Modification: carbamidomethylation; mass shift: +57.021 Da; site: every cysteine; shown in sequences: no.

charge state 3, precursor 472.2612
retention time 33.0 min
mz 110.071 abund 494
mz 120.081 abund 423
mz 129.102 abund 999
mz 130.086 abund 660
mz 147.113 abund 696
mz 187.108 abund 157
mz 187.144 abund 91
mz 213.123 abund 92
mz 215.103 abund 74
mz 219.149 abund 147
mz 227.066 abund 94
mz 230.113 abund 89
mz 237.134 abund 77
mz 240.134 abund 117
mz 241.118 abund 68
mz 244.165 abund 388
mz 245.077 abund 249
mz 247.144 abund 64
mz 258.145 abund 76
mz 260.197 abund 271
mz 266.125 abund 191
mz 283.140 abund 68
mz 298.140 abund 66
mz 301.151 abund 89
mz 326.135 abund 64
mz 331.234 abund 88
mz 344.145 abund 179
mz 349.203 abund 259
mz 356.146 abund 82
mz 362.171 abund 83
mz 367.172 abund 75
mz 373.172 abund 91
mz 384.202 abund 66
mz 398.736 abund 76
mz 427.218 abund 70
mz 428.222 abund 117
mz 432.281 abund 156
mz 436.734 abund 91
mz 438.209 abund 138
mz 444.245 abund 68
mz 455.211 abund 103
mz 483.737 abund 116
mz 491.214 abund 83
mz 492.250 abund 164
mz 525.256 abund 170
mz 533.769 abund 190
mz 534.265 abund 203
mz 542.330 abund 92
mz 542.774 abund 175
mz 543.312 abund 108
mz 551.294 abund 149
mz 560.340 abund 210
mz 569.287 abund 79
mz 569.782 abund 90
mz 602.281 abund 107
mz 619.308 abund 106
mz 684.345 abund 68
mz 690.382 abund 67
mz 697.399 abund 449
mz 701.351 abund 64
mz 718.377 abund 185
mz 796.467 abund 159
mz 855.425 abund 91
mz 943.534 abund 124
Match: KEDVFVHQTAIK
Assignment confidence: 99%
Modifications: none
Molecular formula: C64H103N17O19
Monoisotopic mass: 1413.7616 Da
Error: +0.1 ppm
Residues whose order the peaks leave open: K1-E2
Explained peaks:
y1	147.113
y2	260.197
y3	331.234
y4	432.281
y5	560.340
y6	697.399
y6²⁺	349.203
y7	796.467
y7²⁺	398.736
y8	943.534
b2	258.145
b3	373.172
b5	619.308
b6	718.377
b7²⁺	428.222
b8²⁺	492.250
b9²⁺	542.774
y1-H2O	129.102
y1-NH3	130.086
y5-H2O	542.330
y5-NH3	543.312
b2-H2O	240.134
b2-NH3	241.118
b3-NH3	356.146
b4-NH3	455.211
b5-NH3	602.281
b5-H2O²⁺	301.151
b6-NH3	701.351
b8-NH3²⁺	483.737
b9-H2O²⁺	533.769
b9-NH3²⁺	534.265
b10-H2O²⁺	569.287
b10-NH3²⁺	569.782
a6	690.382
int DV-CO	187.108
int DV	215.103
int VF-CO	219.149
int ED-H2O	227.066
int QT	230.113
int VH	237.134
int ED	245.077
int VF	247.144
int HQ	266.125
int EDV-H2O	326.135
int EDV	344.145
int DVF	362.171
int HQT	367.172
int FVH	384.202
int HQTA	438.209
int EDVF	491.214
imm H	110.071
imm F	120.081

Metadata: The sample was sourced from Homo sapiens. The sample: clinical group: histologically normal; time: adult; material: B cells; extract: basic reversed-phase peptide fractionation; method: basic reversed-phase fractionation, LTQ Orbitrap Elite; fraction: 01. Fragmented by HCD.